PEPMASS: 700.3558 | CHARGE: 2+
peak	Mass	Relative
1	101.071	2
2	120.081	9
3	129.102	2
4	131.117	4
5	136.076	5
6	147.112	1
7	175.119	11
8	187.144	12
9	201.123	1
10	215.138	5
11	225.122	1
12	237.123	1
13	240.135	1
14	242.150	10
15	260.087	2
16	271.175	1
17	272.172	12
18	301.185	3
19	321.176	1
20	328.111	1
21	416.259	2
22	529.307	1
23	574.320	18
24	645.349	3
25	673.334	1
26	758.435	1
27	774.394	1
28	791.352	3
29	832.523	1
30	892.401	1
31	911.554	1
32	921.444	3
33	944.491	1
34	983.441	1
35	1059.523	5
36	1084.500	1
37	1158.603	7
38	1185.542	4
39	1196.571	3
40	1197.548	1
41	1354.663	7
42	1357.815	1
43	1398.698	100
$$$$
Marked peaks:
m/z 147.112: y1
m/z 673.334: y6
m/z 774.394: y7
m/z 921.444: y8
m/z 1084.500: y9
m/z 215.138: b2
m/z 1196.571: b10
m/z 129.102: y1-H2O
m/z 187.144: a2
m/z 101.071: immonium Q
m/z 120.081: immonium F
m/z 136.076: immonium Y
Best match: TITYFTHQFGGK
Estimated confidence: 0.99
Modifications: none; Calculated monoisotopic mass: 1398.6932 Da; Share of listed intensity explained: 18%; Cleavages seen: 7 of 11; Protein: ACT domain-containing protein (BJF96_g7931, A0A2J8CV05); Organism: Verticillium dahliae; Neutral mass: 1398.697 Da; Stretches of unproven order: T1-I2, H7-G10

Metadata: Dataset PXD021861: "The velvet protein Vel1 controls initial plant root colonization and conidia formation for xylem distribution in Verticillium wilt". The biological source of the sample is Verticillium dahliae JR2. The proteins had been digested by trypsin. What were the spectra measured on? Q Exactive HF. Peaks come from MaxQuant's processed lists, in which most multiply charged fragments are given as 1+.